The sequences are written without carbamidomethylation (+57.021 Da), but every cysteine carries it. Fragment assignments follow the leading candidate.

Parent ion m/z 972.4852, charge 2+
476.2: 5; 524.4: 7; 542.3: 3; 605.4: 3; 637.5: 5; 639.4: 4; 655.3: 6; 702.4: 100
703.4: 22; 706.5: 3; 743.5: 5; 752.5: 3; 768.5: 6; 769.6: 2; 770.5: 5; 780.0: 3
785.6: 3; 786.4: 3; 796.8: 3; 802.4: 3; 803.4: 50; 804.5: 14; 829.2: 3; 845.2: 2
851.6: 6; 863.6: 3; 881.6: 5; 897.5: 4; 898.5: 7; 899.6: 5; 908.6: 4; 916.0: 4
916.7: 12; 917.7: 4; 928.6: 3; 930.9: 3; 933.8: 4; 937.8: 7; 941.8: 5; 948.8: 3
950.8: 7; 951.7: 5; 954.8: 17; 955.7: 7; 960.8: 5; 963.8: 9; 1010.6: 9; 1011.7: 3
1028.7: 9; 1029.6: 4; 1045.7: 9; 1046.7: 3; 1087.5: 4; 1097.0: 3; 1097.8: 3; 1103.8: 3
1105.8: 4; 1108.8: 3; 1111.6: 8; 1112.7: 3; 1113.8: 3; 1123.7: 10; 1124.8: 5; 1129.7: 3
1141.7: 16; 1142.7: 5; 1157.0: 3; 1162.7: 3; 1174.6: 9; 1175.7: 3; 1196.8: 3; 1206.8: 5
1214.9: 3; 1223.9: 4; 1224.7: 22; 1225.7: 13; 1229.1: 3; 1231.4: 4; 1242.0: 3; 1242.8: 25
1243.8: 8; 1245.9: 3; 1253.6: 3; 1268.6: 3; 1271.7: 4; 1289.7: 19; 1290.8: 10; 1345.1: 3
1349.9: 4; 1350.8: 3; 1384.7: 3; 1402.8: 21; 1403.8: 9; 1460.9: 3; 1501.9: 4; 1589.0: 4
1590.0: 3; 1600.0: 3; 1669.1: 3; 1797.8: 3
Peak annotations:
605.4,y5
702.4,y6
803.4,y7
916.7,y8
1045.7,y9
1174.6,y10
1289.7,y11
1402.8,y12
1501.9,y13
1589.0,y14
542.3,b5
770.5,b7
1028.7,b9
1141.7,b10
1242.8,b11
1669.1,b15
785.6,y7-H2O
1271.7,y11-H2O
1384.7,y12-H2O
524.4,b5-H2O
637.5,b6-H2O
752.5,b7-H2O
881.6,b8-H2O
1010.6,b9-H2O
1123.7,b10-H2O
1224.7,b11-H2O
963.8,precursor-H2O++
703.4,y6 isotope
804.5,y7 isotope
917.7,y8 isotope
1011.7,b9-H2O isotope
1029.6,b9 isotope
1046.7,y9 isotope
1124.8,b10-H2O isotope
1142.7,b10 isotope
1175.7,y10 isotope
1225.7,b11-H2O isotope
1243.8,b11 isotope
1290.8,y11 isotope
1403.8,y12 isotope
1590.0,y14 isotope
ID: ELLSVLDEELTPEAEEK (secure, 99%)
Modified residues: none; Mass error: -3.3 ppm; Matched intensity: 67%; Cleavages seen: 11 of 16; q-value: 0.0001; Species: Bacillus subtilis; Measured neutral mass: 1942.956 Da; Order not shown by the fragments: E1-L3, E13-E15, E16-K17

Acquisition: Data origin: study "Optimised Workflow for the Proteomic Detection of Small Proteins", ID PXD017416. Sample species: Bacillus subtilis subsp. subtilis str. 168. The enzyme used for digestion was trypsin. For these spectra the fragmentation method was CID. MS2 resolution: low (0.5 m/z tolerance).